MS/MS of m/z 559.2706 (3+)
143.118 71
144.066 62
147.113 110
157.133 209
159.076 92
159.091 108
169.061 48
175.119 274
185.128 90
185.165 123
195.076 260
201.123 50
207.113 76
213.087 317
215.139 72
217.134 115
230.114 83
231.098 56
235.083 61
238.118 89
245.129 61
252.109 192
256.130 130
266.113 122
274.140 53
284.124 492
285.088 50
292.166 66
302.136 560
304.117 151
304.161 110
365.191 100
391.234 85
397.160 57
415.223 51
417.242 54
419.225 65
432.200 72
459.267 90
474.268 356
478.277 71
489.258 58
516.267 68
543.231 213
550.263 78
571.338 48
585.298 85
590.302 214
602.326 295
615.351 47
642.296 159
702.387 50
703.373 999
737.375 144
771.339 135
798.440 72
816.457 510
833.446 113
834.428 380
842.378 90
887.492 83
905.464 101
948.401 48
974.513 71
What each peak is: 175.12 is y1 +R | 489.26 is y3 +WQ | 245.13 is y3++ | 590.30 is y4 +T | 737.38 is y5 +F | 834.43 is y6 +P | 905.46 is y7 +A | 252.11 is b2 +HN | 543.23 is b4 +YQ | 642.30 is b5 +V | 771.34 is b6 +E | 842.38 is b7 +A | 235.08 is b2-NH3 | 397.16 is b3-H2O | 159.09 is imm W
Candidate: HNYQVEAPFTWQR (highly likely) or HNYQLDAPFTWQR (less likely)
Another sequence also explains some of the peaks.
PTMs: none; Formula: C77H106N22O21; Monoisotopic mass: 1674.7903 Da; Matched intensity: 24%; Backbone bonds with an ion: 9 of 12; Protein match: BoLa class II histocompatibility antigen, DQB*0101 beta chain (BoLA-DQB, Q9TVC8); Location: 113-125; Residues whose order the peaks leave open: H1-N2, Y3-Q4, W11-Q12

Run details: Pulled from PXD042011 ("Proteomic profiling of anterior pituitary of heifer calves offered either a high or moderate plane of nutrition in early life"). The analysed material came from Bos taurus. Experimental condition: material: anterior pituitary; time: 21 weeks of age. The proteins had been digested by trypsin. Instrument = Q Exactive HF; fragmentation = HCD.